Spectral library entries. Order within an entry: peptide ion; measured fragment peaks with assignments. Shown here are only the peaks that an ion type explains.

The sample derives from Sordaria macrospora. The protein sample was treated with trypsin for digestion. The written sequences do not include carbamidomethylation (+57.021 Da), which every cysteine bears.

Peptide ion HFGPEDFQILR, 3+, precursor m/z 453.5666
110.071 : 13 immonium H
120.081 : 100 immonium F
158.092 : 3 y1-17
175.119 : 30 y1
199.180 : 6 internal IL-28
220.107 : 2 b4^2
227.103 : 2 internal PE
227.176 : 2 internal IL
235.107 : 7 internal DF-28
257.139 : 12 a2
263.102 : 2 internal DF
271.176 : 8 y2-17
276.132 : 4 internal FQ
284.124 : 1 internal GPE
284.629 : 3 b5^2
285.134 : 30 b2
288.203 : 25 y2
324.146 : 9 b3-18
330.197 : 1 y5-17^2
342.157 : 30 b3
384.258 : 1 y3-17
399.152 : 4 internal GPED
401.286 : 59 y3
439.207 : 1 b4
511.334 : 5 y4-18
512.318 : 29 y4-17
529.347 : 51 y4
540.256 : 3 a5
550.241 : 2 b5-18
568.249 : 20 b5
655.279 : 1 a6
659.386 : 3 y5-17
665.267 : 11 b6-18
676.416 : 15 y5
683.276 : 62 b6
774.417 : 2 y6-17
791.438 : 9 y6
802.349 : 3 a7
812.327 : 1 b7-18
830.344 : 7 b7
958.402 : 4 b8
Reliability: 99%